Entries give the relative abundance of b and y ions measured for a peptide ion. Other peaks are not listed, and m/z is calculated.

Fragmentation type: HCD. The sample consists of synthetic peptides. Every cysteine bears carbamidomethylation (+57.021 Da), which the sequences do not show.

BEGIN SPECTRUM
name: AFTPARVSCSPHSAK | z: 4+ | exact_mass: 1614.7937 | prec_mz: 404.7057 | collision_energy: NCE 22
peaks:
147.113	14 = y1
219.113	138 = b2
270.150	15 = y5^2+
305.182	10 = y3
313.666	4 = y6^2+
320.160	34 = b3
400.536	5 = y11^3+
432.887	861 = y12^3+
442.241	6 = y4
466.570	999 = y13^3+
490.570	13 = b14^3+
515.593	12 = y14^3+
539.294	39 = y5
600.301	93 = y11^2+
626.326	18 = y6
648.828	305 = y12^2+
699.351	6 = y13^2+
END SPECTRUM

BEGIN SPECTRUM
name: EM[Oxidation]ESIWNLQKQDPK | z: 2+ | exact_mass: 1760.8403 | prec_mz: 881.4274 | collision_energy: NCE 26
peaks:
147.113	25 = y1
244.166	999 = y2
277.085	36 = b2
359.193	28 = y3
406.128	21 = b3
487.251	31 = y4
493.160	23 = b4
578.809	8 = y9^2+
606.244	21 = b5
615.346	50 = y5
678.867	32 = y11^2+
743.388	91 = y12^2+
743.405	91 = y6
792.323	10 = b6
816.906	26 = y13^2+
856.489	50 = y7
906.366	16 = b7
970.532	104 = y8
1019.450	18 = b8
1147.509	16 = b9
1156.611	160 = y9
1269.695	34 = y10
1356.727	29 = y11
1403.662	9 = b11
1485.770	21 = y12
1518.689	300 = b12
END SPECTRUM

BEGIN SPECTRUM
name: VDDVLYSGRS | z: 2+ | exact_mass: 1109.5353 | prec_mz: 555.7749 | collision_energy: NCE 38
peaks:
106.050	2 = y1
215.103	328 = b2
262.151	13 = y2
285.138	3 = y5^2+
319.172	109 = y3
330.130	999 = b3
341.680	1 = y6^2+
406.204	261 = y4
429.198	49 = b4
506.241	1 = y9^2+
542.282	6 = b5
569.268	543 = y5
682.352	495 = y6
781.420	117 = y7
896.447	148 = y8
1011.474	115 = y9
END SPECTRUM

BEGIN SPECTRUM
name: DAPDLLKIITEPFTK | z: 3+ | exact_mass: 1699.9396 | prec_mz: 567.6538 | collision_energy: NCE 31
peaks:
147.113	68 = y1
187.071	311 = b2
246.644	37 = y4^2+
248.160	122 = y2
284.124	10 = b3
361.690	18 = y6^2+
377.211	5 = b7^2+
395.229	22 = y3
399.151	10 = b4
418.232	43 = y7^2+
474.774	12 = y8^2+
492.282	572 = y4
512.235	31 = b5
538.821	112 = y9^2+
595.363	91 = y10^2+
621.324	103 = y5
625.319	58 = b6
651.905	205 = y11^2+
709.419	399 = y12^2+
722.372	624 = y6
753.414	27 = b7
757.945	999 = y13^2+
835.456	323 = y7
866.498	101 = b8
948.540	208 = y8
979.582	7 = b9
1076.635	93 = y9
1189.719	26 = y10
1302.803	4 = y11
END SPECTRUM

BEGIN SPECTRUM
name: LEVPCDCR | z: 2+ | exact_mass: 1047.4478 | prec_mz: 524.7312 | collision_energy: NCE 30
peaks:
175.119	19 = y1
243.134	816 = b2
305.607	3 = y4^2+
335.150	224 = y2
342.202	48 = b3
354.134	496 = y5^2+
403.668	86 = y6^2+
450.177	57 = y3
610.207	95 = y4
707.260	999 = y5
806.328	204 = y6
935.371	39 = y7
END SPECTRUM

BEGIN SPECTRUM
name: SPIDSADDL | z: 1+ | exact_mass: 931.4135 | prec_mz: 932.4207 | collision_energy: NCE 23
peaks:
413.203	439 = b4
500.235	300 = b5
571.272	325 = b6
635.252	310 = y6
686.299	705 = b7
801.326	999 = b8
END SPECTRUM

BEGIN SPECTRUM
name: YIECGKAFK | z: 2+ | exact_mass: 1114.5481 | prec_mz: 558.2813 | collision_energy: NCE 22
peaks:
147.113	99 = y1
277.155	442 = b2
294.181	42 = y2
365.218	65 = y3
406.197	94 = b3
420.208	215 = y7^2+
476.750	179 = y8^2+
493.313	12 = y4
550.335	70 = y5
566.228	26 = b4
710.365	218 = y6
751.344	28 = b6
822.381	57 = b7
839.408	999 = y7
952.492	64 = y8
969.450	116 = b8
END SPECTRUM